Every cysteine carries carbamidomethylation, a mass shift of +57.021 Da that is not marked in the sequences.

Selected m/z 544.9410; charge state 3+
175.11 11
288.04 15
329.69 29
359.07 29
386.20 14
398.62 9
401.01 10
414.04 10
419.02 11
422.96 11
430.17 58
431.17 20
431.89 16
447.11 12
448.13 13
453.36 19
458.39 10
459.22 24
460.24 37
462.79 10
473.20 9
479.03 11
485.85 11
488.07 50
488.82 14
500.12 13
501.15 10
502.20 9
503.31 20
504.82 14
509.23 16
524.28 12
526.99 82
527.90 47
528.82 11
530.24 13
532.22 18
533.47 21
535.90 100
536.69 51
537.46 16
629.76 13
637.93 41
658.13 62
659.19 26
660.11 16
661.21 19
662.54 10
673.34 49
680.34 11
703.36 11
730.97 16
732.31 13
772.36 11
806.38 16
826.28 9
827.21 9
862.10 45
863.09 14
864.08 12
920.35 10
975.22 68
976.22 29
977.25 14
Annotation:
175.11  y1
359.07  y3
430.17  y4
658.13  y6
629.76  y12++
730.97  y14++
862.10  b9
975.22  b10
488.07  b10++
637.93  b13++
535.90  b11-H2O++
288.04  y2 or b3
479.03  y9++ or b10-H2O++
673.34  y13++ or b14++
431.17  y4 isotope
659.19  y6 isotope
863.09  b9 isotope
976.22  b10 isotope
What it could be:
#1 ATDSEATDAILDAALR - 0.99
Mods: none
Molecular formula: C67H113N19O28
Calculated mass: 1631.8002 Da
Precursor error: +0.6 ppm
Bond coverage: 7 of 15
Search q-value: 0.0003
Source protein: Pyruvate kinase (KP509_39G012000, A0A8T2PYX1)
Protein's organism: Ceratopteris richardii
Measured neutral mass: 1631.801 Da
Residues whose order the peaks leave open: A1-T2, D3-S4, E5-A9, L11-D12, A14-L15

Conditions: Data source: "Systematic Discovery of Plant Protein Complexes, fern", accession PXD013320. The sample was taken from Ceratopteris richardii. Digestion protease: trypsin. Run on Orbitrap Fusion. Fragments were measured at unit resolution, so match them within 0.5 m/z.